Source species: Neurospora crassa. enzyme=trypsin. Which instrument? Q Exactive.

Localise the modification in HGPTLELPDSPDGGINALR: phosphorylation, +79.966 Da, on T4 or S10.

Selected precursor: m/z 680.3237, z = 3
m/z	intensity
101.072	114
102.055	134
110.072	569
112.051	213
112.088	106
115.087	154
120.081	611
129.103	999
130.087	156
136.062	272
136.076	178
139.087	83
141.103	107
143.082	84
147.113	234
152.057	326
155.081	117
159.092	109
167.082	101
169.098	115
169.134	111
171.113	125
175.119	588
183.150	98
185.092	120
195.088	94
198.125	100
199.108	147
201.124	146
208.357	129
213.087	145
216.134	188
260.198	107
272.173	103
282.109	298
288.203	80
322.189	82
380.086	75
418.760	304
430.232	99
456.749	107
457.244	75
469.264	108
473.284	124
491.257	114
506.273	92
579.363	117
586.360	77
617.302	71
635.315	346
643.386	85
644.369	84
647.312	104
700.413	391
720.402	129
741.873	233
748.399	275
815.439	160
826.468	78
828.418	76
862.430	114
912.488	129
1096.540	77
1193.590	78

Looking at b5 at 506.273, b6 at 635.315 and b7 at 748.399, the match is with S10, not with T4. Answer: S10 (HGPTLELPDS[Phospho]PDGGINALR).

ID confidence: almost certain
Annotated peaks:
  102.055 Imm-E
  110.072 Imm-H
  112.088 Imm-R-NH3
  175.119 y1
  195.088 b2
  288.203 y2
  380.086 int PDS[Phospho]
  456.749 y9²⁺
  473.284 y4
  491.257 y10-H3PO4²⁺
  506.273 b5
  617.302 b6-H2O
  635.315 b6
  643.386 y6
  700.413 y7
  720.402 a7
  748.399 b7
  815.439 y8
  912.488 y9
  1096.540 y11-H3PO4
  1193.590 y12-H3PO4